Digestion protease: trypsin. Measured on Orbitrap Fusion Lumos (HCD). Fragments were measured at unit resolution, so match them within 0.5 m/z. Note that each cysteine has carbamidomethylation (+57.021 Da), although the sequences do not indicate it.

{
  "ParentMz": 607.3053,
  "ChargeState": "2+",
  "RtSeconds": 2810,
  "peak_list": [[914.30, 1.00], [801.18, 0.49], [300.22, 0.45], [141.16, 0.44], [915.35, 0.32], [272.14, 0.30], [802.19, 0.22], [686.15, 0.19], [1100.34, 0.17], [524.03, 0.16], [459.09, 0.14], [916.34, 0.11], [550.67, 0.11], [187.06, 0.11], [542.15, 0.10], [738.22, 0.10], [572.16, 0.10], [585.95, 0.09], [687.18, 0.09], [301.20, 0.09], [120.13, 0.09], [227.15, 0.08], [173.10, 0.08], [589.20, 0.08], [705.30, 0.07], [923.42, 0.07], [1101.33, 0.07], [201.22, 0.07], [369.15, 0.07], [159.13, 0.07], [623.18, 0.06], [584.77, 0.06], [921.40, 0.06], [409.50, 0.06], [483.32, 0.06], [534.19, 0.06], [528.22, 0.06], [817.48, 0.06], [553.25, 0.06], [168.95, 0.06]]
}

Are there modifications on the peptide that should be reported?
Yes, it carries a heavy SILAC label on R9.

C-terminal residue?
Residue: arginine (R).

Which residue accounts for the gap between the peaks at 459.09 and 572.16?
A gap of 113.07 fits leucine or isoleucine (L/I), residue mass 113.08.

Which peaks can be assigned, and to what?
[(459.09, "y3 +NCR[+10.0083]"), (572.16, "y4 +L"), (686.15, "y5 +N"), (801.18, "y6 +D"), (914.30, "y7 +L"), (1100.34, "y8 +W"), (550.67, "y8^2"), (300.22, "b2 +IW"), (528.22, "b4 +LD"), (738.22, "b6-NH3"), (272.14, "a2"), (159.13, "Imm-W"), (687.18, "y5 M+1"), (802.19, "y6 M+1"), (915.35, "y7 M+1"), (1101.33, "y8 M+1")]

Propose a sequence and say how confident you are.
IWLDNLNCR[+10.0083] (high)

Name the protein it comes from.
Lysyl oxidase homolog (A0A8D1FPB2), residues 119 to 127; number of other genes with the same peptide: 12.

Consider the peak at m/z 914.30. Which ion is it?
m/z: 914.30 | Ion: y7 | Description: the last 7 residues (LDNLNCR), charge 1+